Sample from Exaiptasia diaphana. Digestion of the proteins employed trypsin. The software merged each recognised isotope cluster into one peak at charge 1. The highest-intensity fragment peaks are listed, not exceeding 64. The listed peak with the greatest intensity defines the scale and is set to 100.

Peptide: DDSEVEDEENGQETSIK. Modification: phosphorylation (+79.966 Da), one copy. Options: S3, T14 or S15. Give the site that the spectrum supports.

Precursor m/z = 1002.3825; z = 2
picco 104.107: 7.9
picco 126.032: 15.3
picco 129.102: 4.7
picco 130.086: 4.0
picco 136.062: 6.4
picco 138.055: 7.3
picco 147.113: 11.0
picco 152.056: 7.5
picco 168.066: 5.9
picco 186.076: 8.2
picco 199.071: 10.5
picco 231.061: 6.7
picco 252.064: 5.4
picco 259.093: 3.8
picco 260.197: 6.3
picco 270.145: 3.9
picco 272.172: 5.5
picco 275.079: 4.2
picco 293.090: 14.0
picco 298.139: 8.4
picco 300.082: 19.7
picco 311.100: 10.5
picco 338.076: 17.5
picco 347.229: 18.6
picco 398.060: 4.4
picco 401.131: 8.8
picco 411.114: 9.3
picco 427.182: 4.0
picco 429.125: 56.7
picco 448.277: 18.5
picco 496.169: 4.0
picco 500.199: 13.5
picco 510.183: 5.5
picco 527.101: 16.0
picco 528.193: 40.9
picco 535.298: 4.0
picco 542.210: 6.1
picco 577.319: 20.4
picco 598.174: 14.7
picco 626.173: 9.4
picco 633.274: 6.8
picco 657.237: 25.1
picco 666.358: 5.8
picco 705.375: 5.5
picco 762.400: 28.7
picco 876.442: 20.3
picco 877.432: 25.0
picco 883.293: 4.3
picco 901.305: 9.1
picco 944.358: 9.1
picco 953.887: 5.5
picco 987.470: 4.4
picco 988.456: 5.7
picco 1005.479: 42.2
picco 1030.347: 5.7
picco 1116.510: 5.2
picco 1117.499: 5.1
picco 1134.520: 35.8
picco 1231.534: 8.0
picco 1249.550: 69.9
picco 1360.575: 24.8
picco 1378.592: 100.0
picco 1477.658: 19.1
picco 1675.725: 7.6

Compatible with y9 at 1005.479, y11 at 1249.550 and y12 at 1378.592: S3. Not compatible: T14. y9 at 1005.479, y11 at 1249.550 and y12 at 1378.592 will fit S3 but will not fit S15. The site is S3: DDS(+79.97)EVEDEENGQETSIK.

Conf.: very strong
Annotation:
129.10	y1-H2O
130.09	y1-NH3
147.11	y1
231.06	b2
259.09	int(EE)
260.20	y2
300.08	b3-H3PO4
347.23	y3
398.06	b3
429.13	b4-H3PO4
448.28	y4
527.10	b4
528.19	b5-H3PO4
577.32	y5
598.17	a5
626.17	b5
657.24	b6-H3PO4
705.38	y6
762.40	y7
876.44	y8
901.31	b8-H3PO4
987.47	y9-H2O
988.46	y9-NH3
1005.48	y9
1030.35	b9-H3PO4
1116.51	y10-H2O
1117.50	y10-NH3
1134.52	y10
1231.53	y11-H2O
1249.55	y11
1360.58	y12-H2O
1378.59	y12
1477.66	y13
1675.73	y15-H3PO4